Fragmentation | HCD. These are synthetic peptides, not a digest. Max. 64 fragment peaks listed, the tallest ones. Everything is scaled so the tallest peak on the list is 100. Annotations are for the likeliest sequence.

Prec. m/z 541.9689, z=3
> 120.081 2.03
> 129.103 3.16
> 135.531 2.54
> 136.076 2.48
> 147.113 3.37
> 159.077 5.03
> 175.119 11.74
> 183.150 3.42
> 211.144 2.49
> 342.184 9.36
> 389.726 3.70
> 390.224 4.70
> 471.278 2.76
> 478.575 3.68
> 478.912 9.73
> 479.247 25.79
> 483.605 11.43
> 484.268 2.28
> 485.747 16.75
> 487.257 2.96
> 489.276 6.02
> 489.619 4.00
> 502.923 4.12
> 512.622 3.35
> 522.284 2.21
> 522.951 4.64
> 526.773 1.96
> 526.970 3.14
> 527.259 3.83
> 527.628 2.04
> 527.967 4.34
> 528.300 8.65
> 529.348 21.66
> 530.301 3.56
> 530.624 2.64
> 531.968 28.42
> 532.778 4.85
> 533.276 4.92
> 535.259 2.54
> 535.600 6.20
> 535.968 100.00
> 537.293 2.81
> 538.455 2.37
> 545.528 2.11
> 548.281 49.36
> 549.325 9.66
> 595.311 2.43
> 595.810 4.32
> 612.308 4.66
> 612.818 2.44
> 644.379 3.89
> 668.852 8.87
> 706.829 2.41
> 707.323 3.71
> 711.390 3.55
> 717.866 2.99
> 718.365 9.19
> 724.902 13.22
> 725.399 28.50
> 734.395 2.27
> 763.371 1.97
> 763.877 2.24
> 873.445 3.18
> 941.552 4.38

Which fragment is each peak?
159.077 -> b2; 175.119 -> y1; 342.184 -> b6 2+; 471.278 -> y8 2+; 527.259 -> b5; 529.348 -> y4; 535.968 -> precursor-H2O 3+; 548.281 -> b10 2+; 549.325 -> y9 2+; 612.308 -> b11 2+; 644.379 -> y5; 668.852 -> b12 2+; 724.902 -> y12-NH3 2+; 725.399 -> b13 2+; 763.371 -> b7-NH3; 941.552 -> y8

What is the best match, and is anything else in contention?
ASPRDRPSIDQILR
ID confidence: 99%

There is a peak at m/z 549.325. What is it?
The identity of the m/z 549.325 peak is y9 2+: the last 9 residues (RPSIDQILR), charge 2+.

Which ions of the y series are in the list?
y1, y4, y5, y8 and y9.

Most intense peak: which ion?
For m/z 535.968, the assignment is precursor-H2O 3+: the whole peptide after loss of water.

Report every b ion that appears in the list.
b2, b5, b6, b10, b11, b12 and b13.